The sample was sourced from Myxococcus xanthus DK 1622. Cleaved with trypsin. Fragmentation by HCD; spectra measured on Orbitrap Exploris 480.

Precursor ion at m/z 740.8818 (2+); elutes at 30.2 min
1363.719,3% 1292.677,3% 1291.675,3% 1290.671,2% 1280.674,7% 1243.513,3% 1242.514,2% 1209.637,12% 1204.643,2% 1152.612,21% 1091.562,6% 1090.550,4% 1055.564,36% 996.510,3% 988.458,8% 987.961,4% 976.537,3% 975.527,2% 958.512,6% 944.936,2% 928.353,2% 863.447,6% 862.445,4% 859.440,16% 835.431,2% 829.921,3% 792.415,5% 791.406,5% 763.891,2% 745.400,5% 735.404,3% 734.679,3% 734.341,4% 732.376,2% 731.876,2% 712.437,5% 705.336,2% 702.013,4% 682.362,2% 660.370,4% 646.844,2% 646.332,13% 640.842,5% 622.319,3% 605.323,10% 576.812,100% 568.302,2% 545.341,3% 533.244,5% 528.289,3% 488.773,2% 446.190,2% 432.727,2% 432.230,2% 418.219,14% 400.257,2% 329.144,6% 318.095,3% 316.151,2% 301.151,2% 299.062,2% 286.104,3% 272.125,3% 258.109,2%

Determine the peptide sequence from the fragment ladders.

A neutral mass of 1479.749 Da follows from the precursor at m/z 740.8818 with charge 2+.

From a start of water plus a proton (19.018), the y ions read from the C-terminal end:
y(n) 418.219: +399.201 = a gap (residues unknown)
y(n) 533.244: +115.025 = D
y(n) 646.332: +113.088 = L/I
y(n) 745.400: +99.068 = V
y(n) 859.440: +114.040 = N
y(n) 958.512: +99.072 = V
y(n) 1055.564: +97.052 = P
y(n) 1152.612: +97.048 = P
y(n) 1209.637: +57.025 = G
y(n) 1280.674: +71.037 = A
Interval from the last y ion to the full peptide (MH+): 200.08 = a gap that fits A + E (order open)

Start at 1.007 (a proton) and follow the b series from the N-terminus:
b(n) 272.125: +271.118 = a gap that fits D + R (order open)
b(n) 329.144: +57.019 = G
b(n) 622.319: +293.175 = a gap that fits H + R (order open)
b(n) 835.431: +213.112 = a gap that fits G + R, or N + V (order open)

What the steps support is <200.08>AGPPVNVLD<399.201>; they leave the rest open. Leu and Ile weigh the same, so both are written L.

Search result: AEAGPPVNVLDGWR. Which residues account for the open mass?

AE accounts for the 200.08 gap (calc. 200.080).
GWR accounts for the 399.201 gap (calc. 399.202).
Total: 1479.747 Da calculated, 1479.749 Da from the precursor.

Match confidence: confident, 99%
Labelled peaks:
258.109 → int. EAG
272.125 → b_3
301.151 → a_4
329.144 → b_4
418.219 → y_3
528.289 → y_9^2
533.244 → y_4
568.302 → y_10-17^2
576.812 → y_10^2
605.323 → y_11^2
622.319 → b_7
640.842 → y_12^2
646.332 → y_5
731.876 → precursor-18^2
732.376 → precursor-17^2
745.400 → y_6
835.431 → b_9
859.440 → y_7
958.512 → y_8
1055.564 → y_9
1152.612 → y_10
1209.637 → y_11
1280.674 → y_12